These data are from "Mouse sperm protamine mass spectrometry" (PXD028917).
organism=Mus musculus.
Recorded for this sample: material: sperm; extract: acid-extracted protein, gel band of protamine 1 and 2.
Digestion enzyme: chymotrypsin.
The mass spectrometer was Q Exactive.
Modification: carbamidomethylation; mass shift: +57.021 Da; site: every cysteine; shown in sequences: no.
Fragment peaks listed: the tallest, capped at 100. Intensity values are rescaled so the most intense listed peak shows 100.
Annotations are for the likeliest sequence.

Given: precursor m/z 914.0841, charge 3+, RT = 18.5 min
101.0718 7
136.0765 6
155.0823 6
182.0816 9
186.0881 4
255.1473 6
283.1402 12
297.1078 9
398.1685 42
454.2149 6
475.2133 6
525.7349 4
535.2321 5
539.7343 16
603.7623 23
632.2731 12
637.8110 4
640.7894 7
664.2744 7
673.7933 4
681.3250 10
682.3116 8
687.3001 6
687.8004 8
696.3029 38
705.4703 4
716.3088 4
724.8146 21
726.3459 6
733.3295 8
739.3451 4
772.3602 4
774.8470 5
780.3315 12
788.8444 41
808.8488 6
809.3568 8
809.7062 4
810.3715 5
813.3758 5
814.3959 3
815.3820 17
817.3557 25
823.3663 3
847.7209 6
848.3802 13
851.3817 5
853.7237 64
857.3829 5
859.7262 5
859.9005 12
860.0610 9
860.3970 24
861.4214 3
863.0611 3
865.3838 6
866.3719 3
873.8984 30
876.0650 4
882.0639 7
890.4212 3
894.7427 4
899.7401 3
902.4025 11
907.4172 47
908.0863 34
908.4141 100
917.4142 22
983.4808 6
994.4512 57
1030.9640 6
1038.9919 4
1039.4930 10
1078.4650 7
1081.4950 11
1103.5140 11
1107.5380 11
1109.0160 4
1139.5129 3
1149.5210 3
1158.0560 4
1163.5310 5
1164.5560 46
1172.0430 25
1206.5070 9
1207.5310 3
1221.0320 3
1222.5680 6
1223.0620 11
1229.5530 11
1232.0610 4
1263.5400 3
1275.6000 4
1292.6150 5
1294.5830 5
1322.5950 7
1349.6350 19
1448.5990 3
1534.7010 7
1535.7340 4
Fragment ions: 101.0718 (Q immonium) | 136.0765 (Y immonium) | 155.0823 (b2) | 182.0816 (y1) | 186.0881 (int. GQ) | 255.1473 (a3) | 283.1402 (b3) | 297.1078 (y2) | 398.1685 (b4) | 454.2149 (y7^2+) | 475.2133 (b8^2+) | 535.2321 (b5) | 539.7343 (b9^2+) | 603.7623 (b10^2+) | 632.2731 (b11^2+) | 637.8110 (y11-H2O^2+) | 664.2744 (b6) | 681.3250 (y5) | 687.3001 (b12-H2O^2+) | 687.8004 (b12-NH3^2+) | 696.3029 (b12^2+) | 716.3088 (b13-NH3^2+) | 724.8146 (b13^2+) | 726.3459 (int. PERVED) | 739.3451 (y13^2+) | 780.3315 (b14-NH3^2+) | 788.8444 (b14^2+) | 808.8488 (b15-NH3^2+) | 809.3568 (b15-NH3^2+ isotope) | 810.3715 (y6) | 817.3557 (b15^2+) | 865.3838 (b16-NH3^2+) | 873.8984 (b16^2+) | 907.4172 (y7) | 908.0863 (p-H2O^3+) | 908.4141 (p-NH3^3+) | 917.4142 (b17^2+) | 994.4512 (y8) | 1038.9919 (y18^2+) | 1078.4650 (b9) | 1103.5140 (y19^2+) | 1107.5380 (y9) | 1149.5210 (b21-NH3^2+) | 1158.0560 (b21^2+) | 1163.5310 (y20-NH3^2+) | 1164.5560 (y10) | 1172.0430 (y20^2+) | 1206.5070 (b10) | 1221.0320 (y21-NH3^2+) | 1222.5680 (b22^2+) | 1223.0620 (b22^2+ isotope) | 1229.5530 (y21^2+) | 1263.5400 (b11) | 1275.6000 (y11-NH3) | 1292.6150 (y11) | 1349.6350 (y12) | 1534.7010 (y14)
Ranking:
1. PGQDHEREEQGQGQGLSPERVEDY (confidence 99%)
Elemental formula: C112H170N36O45
Theoretical neutral mass: 2739.2121 Da
Precursor mass error: +6.7 ppm
Explained intensity: 73%
Bond coverage: 20 of 23
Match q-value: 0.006
Protein match: Protamine-2 (Prm2, P07978)
Residues: 17-40
Protein's organism: Mus musculus
Observed mass: 2739.230 Da
Order not shown by the fragments: P1-G2, R7-E8, R20-V21